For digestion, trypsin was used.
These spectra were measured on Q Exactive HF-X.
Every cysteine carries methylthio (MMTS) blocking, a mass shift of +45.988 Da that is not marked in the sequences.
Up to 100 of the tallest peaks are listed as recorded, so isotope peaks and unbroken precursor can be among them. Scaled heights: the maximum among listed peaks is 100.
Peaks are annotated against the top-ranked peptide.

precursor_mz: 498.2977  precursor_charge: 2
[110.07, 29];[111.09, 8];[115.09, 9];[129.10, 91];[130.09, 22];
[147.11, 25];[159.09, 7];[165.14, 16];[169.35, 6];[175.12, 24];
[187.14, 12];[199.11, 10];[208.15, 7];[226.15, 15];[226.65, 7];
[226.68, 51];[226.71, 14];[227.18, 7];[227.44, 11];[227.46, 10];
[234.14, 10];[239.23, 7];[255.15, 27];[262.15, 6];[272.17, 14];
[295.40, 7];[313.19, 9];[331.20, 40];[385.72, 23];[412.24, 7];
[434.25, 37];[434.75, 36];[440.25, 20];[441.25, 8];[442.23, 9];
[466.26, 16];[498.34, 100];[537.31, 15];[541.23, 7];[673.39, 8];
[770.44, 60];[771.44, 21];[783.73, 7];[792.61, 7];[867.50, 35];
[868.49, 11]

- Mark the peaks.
  y1 +K at 147.11 | y2 +S at 234.14 | y3 +P at 331.20 | y6 +TLQ at 673.39 | y7 +P at 770.44 | y7++ at 385.72 | y8 +P at 867.50 | y8++ at 434.25 | b2 +KP at 226.15 | y1-H2O at 129.10 | y1-NH3 at 130.09 | y3-H2O at 313.19 | y4-NH3 at 442.23 | b2-H2O at 208.15 | internal PTLQ at 440.25 | internal PPTLQ at 537.31 | y8++ M+1 at 434.75 | internal PTLQ M+1 at 441.25 | y7 M+1 at 771.44 | y8 M+1 at 868.49

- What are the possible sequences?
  {"KPPTLQPSK": 0.99}

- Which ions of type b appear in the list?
  b2.

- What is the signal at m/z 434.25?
  m/z: 434.25 | Ion: y8++ | Description: the last 8 residues (PPTLQPSK), charge 2+

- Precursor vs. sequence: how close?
  The deviation from the calculated m/z of 498.2978 is -0.3 ppm.

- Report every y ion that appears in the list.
  y1, y2, y3, y6, y7 and y8.